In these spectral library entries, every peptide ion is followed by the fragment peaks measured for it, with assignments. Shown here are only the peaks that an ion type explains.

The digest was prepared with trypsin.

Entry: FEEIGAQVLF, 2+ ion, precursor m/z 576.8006
120.080 999 immonium F
166.087 640 y1
249.124 212 a2
257.123 171 internal GAQ
277.119 249 b2
279.165 328 y2
370.209 110 internal IGAQ
406.160 322 b3
519.247 132 b4
647.303 259 b6
775.364 392 b7
874.428 118 b8
P(correct): 0.99

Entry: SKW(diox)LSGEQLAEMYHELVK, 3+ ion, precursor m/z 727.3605
110.071 102 immonium H
129.101 999 y1-H2O
136.075 124 immonium Y
147.111 180 y1
216.131 211 b2
402.163 54 internal SGEQ
434.203 105 b3
488.310 75 y4
617.283 68 b5-NH3
625.374 101 y5
788.438 162 y6
902.414 54 b15-H2O 2+
919.469 156 y7
948.445 90 b8
1048.510 245 y8
1119.548 333 y9
1232.637 134 y10
P(correct): 0.90

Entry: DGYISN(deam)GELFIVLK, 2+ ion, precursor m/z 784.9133
102.053 29 immonium E
120.081 213 immonium F
136.075 999 immonium Y
201.122 51 internal IS
260.195 57 y2
336.122 315 b3
359.266 37 y3
619.408 48 y5
918.562 56 y8
1033.589 163 y9
1120.623 514 y10
1233.696 94 y11
P(correct): 0.99